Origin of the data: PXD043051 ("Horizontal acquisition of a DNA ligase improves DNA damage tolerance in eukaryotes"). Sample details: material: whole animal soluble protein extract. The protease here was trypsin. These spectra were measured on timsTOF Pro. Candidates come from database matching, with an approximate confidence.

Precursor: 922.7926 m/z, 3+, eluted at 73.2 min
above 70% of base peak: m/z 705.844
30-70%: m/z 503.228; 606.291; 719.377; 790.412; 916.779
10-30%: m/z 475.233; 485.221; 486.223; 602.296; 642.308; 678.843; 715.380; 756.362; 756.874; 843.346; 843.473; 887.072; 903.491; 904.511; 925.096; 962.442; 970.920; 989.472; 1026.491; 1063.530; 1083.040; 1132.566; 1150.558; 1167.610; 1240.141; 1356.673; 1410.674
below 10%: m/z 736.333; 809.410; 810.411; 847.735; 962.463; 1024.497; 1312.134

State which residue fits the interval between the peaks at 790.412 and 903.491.
The difference is 113.079, which corresponds to leucine or isoleucine (L/I), residue mass 113.084.

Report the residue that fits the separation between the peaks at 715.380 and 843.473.
The residue matching the gap of 128.093 is lysine (K), residue mass 128.095.

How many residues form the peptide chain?
It contains 25 residues.

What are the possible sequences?
AGC(cam)TIVIKPAEDTPYSC(cam)LALC(cam)DLAK
Confidence in the match: 0.99
Other possibilities: none found

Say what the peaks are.
705.844: y12++ | 719.377: y6 | 790.412: y7 | 503.228: b5 | 916.779: precursor-H2O+++ | 606.291: y5 | 1132.566: y20++ | 1063.530: y9 | 1150.558: y10 | 715.380: b7 | 475.233: a5 | 1410.674: y12 | 903.491: y8 | 1356.673: b13 | 485.221: b5-H2O | 678.843: b13++ | 1083.040: y19++ | 1026.491: y18++ | 602.296: b6 | 962.442: y17++ | 843.473: b8 | 756.362: y13++ | 1024.497: b19++

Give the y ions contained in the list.
y5, y6, y7, y8, y9, y10, y12, y13, y17, y18, y19 and y20.

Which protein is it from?
Succinate-semialdehyde dehydrogenase (OKA104_LOCUS7961, A0A818PMB5, Adineta steineri), residues 188 to 212 (shared; other genes: 5).